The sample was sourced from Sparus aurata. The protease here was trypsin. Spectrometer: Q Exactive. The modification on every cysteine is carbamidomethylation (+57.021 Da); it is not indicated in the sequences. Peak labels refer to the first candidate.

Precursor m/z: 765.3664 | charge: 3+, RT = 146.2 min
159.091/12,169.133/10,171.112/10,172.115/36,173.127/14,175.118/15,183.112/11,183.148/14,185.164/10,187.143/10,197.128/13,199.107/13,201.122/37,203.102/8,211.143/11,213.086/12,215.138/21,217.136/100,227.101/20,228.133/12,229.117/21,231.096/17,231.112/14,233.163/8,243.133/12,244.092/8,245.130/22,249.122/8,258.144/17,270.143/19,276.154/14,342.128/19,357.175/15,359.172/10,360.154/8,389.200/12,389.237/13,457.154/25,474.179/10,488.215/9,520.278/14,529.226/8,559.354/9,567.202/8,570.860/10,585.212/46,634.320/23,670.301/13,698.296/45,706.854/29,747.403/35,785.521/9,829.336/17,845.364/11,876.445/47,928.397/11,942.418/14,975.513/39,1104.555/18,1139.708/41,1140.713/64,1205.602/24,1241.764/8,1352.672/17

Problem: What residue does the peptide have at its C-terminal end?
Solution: That is lysine (K).

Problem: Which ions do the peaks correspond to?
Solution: 276.154 (y2), 389.237 (y3), 520.278 (y4), 634.320 (y5), 747.403 (y6), 876.445 (y7), 975.513 (y8), 1104.555 (y9), 1205.602 (y10), 1352.672 (y11), 245.130 (b2), 829.336 (b7), 942.418 (b8), 258.144 (y2-H2O), 217.136 (a2), 342.128 (int. PED), 357.175 (int. DQI), 359.172 (int. LNM), 457.154 (int. PEDD), 488.215 (int. ELNM), 585.212 (int. PEDDQ), 698.296 (int. PEDDQI)

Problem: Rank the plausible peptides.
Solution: MIPEDDQIFTEVELNMLEK
Reliability: secure, 99%

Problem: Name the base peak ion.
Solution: The peak at m/z 217.136 is a2: the first 2 residues (MI), charge 1+, minus CO.

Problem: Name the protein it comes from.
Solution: Hypoxia up-regulated protein 1 (HYOU1, A0A671VD86), residues 825 to 843.

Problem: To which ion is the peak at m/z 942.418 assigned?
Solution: m/z 942.418 is identified as b8, representing the first 8 residues (MIPEDDQI), charge 1+.

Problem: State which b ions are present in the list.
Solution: b2, b7 and b8.